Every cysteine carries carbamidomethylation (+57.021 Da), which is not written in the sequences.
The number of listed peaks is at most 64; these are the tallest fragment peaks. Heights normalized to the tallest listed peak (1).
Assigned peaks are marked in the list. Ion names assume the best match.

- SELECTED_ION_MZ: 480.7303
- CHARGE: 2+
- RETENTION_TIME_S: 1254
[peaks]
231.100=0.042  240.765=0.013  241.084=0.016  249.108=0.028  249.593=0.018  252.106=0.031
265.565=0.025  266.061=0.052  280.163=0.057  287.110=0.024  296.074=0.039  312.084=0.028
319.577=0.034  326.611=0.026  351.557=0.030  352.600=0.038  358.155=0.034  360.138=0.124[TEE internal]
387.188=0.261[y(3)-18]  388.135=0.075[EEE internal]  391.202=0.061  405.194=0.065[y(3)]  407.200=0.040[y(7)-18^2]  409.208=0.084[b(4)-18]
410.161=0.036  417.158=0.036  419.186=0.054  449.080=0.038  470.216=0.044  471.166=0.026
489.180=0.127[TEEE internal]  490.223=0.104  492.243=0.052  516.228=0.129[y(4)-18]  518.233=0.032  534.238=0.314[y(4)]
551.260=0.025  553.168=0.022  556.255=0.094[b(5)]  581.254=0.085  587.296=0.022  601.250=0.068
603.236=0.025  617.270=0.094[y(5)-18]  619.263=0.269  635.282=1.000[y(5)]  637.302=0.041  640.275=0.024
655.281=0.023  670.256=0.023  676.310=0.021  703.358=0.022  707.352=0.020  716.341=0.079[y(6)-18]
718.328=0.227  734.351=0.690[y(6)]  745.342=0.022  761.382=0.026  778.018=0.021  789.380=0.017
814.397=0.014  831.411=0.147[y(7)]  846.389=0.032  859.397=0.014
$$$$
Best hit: EPVTEEEK
Reliability: very strong
Molecular formula: C40H65N9O18
Calculated mass: 959.4448 Da
Precursor mass error: +1.3 ppm
Explained intensity: 62%
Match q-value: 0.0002
Protein match: Macrodomain Ori protein (maoP, P0ADN4)
Location: 51-58
Protein's organism: Escherichia coli
Order taken from the database: E6-K8
Apparently also in the isolation window: DGAVEAEDR (2+, m/z 481.22): 419.186 = y(3) | 490.223 = y(4) | 619.263 = y(5) | 718.328 = y(6) | 846.389 = y(8)

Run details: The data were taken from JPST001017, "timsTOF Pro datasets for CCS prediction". The biological source of the sample is Escherichia coli. Conditions of this sample: run type: fraction series; extract: tryptic digest, SCX StageTip fractionation; fraction: SCX fraction 2. Digestion enzyme: trypsin. Acquisition instrument: timsTOF Pro.